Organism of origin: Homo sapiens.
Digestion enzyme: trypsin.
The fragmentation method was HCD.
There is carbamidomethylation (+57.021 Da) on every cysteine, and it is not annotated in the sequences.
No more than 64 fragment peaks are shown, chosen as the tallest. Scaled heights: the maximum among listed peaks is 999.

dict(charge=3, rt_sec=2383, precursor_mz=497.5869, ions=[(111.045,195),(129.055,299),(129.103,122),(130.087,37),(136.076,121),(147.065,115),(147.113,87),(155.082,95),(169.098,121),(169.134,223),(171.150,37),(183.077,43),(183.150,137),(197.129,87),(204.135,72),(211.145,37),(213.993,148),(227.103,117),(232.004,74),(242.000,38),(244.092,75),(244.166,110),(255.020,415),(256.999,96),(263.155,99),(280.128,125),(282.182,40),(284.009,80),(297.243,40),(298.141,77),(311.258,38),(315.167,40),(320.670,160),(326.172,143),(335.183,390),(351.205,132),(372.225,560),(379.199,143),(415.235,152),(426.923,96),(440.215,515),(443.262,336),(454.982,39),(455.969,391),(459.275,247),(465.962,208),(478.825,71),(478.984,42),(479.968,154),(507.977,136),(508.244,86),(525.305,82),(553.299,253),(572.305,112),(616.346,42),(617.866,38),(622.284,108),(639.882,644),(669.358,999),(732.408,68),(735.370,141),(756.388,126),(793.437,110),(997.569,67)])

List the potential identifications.
(-17.03)-QAPVENISPEAPAGK, probability 99%

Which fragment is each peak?
147.113 [y1] | 204.135 [y2] | 372.225 [y4] | 443.262 [y5] | 572.305 [y6] | 669.358 [y7] | 335.183 [y7^2] | 756.388 [y8] | 183.077 [b2] | 280.128 [b3] | 379.199 [b4] | 508.244 [b5] | 622.284 [b6] | 735.370 [b7] | 129.103 [y1-18] | 130.087 [y1-17] | 155.082 [a2] | 351.205 [a4] | 298.141 [int(PEA)] | 315.167 [int(NIS)] | 326.172 [int(PVE)] | 440.215 [int(PVEN)] | 553.299 [int(PVENI)]

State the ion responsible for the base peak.
The ion y7 accounts for m/z 669.358: the last 7 residues (PEAPAGK), charge 1+.